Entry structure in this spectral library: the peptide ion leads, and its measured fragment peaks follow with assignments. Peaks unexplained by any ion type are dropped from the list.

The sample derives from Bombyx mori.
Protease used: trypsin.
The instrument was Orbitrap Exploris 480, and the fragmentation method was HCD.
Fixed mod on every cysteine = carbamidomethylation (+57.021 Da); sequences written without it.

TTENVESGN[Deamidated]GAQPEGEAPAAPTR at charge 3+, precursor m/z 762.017
169.097 | 7% (int AP)
175.122 | 7% (y1)
185.093 | 6% (b2-H2O)
187.072 | 5% (int EG)
199.108 | 21% (int PT)
200.103 | 4% (int AQ)
203.103 | 8% (b2)
214.118 | 5% (y4-NH3^2+)
216.098 | 4% (int EN-CO)
227.103 | 30% (int PE)
244.093 | 5% (int EN)
284.125 | 13% (int PEG)
306.677 | 25% (y6^2+)
314.134 | 5% (b3-H2O)
343.163 | 5% (int ENV)
345.139 | 4% (int TEN)
356.196 | 6% (y3-NH3)
373.221 | 20% (y3)
413.168 | 20% (int PEGE)
444.263 | 8% (y4)
446.191 | 10% (b4)
484.205 | 15% (int PEGEA)
515.296 | 10% (y5)
527.250 | 5% (b5-H2O)
528.233 | 9% (b5-NH3)
539.756 | 7% (y11-NH3^2+)
545.258 | 17% (b5)
548.277 | 36% (y11^2+)
603.306 | 8% (y12-H2O^2+)
612.348 | 100% (y6)
656.290 | 5% (b6-H2O)
674.299 | 9% (b6)
683.386 | 37% (y7)
812.432 | 10% (y8)
869.450 | 53% (y9)
980.485 | 4% (y10-H2O)
990.402 | 8% (b10)
998.493 | 15% (y10)
1043.424 | 4% (b11-H2O)
1061.448 | 8% (b11)
1095.546 | 96% (y11)
1171.491 | 4% (b12-H2O)
1172.479 | 4% (b12-NH3)
1189.492 | 6% (b12)
Conf.: 0.95